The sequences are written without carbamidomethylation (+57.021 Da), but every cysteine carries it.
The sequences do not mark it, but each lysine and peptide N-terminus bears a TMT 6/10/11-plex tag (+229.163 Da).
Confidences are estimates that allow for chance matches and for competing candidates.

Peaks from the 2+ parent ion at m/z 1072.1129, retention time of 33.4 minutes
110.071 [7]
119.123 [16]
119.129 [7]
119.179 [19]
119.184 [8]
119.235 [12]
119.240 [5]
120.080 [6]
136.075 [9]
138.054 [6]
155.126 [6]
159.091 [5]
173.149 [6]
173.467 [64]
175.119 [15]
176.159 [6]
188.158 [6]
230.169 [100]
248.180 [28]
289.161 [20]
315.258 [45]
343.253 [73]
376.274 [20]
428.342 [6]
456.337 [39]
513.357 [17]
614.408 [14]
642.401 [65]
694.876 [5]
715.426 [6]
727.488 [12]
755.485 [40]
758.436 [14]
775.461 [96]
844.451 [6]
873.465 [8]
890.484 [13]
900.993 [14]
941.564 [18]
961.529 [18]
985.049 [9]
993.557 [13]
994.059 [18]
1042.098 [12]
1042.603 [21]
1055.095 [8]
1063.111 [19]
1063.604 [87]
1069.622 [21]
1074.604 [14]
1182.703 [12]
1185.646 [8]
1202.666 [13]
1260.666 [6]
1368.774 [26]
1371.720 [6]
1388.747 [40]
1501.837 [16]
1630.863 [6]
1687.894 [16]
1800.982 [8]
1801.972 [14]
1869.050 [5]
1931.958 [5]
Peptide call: ILGEIWQIADKENR
Confidence: 99%
Modifications: only the fixed ones | Formula: C91[13C]8H161N23[15N]2O27 | Calculated monoisotopic mass: 2142.2203 Da | Mass error: -4.2 ppm | Matched intensity: 74% | Protein match: Putative calcium ion binding protein (CTHT_0015240, G0S1Y0) | Residues: 56-69 | Observed mass: 2142.211 Da | Order not shown by the fragments: K11-E12
Assignments: 159.091 immonium W, 175.119 y_1, 230.169 tag ion, 289.161 y_2, 315.258 a_1, 343.253 b_1, 428.342 a_2, 456.337 b_2, 513.357 b_3, 614.408 a_4, 642.401 b_4, 694.876 y_9²⁺, 727.488 a_5, 755.485 b_5, 758.436 y_4-NH3, 775.461 y_4, 844.451 y_12²⁺, 873.465 y_5-NH3, 890.484 y_5, 900.993 y_13²⁺, 941.564 b_6, 961.529 y_6, 1063.111 prec-H2O²⁺, 1063.604 prec-NH3²⁺, 1069.622 b_7, 1074.604 y_7, 1182.703 b_8, 1185.646 y_8-NH3, 1202.666 y_8, 1368.774 b_10, 1371.720 y_9-NH3, 1388.747 y_9, 1501.837 y_10, 1630.863 y_11, 1687.894 y_12, 1800.982 y_13, 1801.972 y_13 M+1

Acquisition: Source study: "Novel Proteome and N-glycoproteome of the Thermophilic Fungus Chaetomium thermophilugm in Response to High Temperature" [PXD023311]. The sample is from Thermochaetoides thermophila. Sample conditions: strain: CGMCC 3.17990; material: mycelium; medium: CCM medium; time: 3 days growth; temperature: 30, 50 and 55 °C mixed in one TMT set; fraction: 13. The peptides result from digestion with trypsin. Measured on Q Exactive Plus (HCD).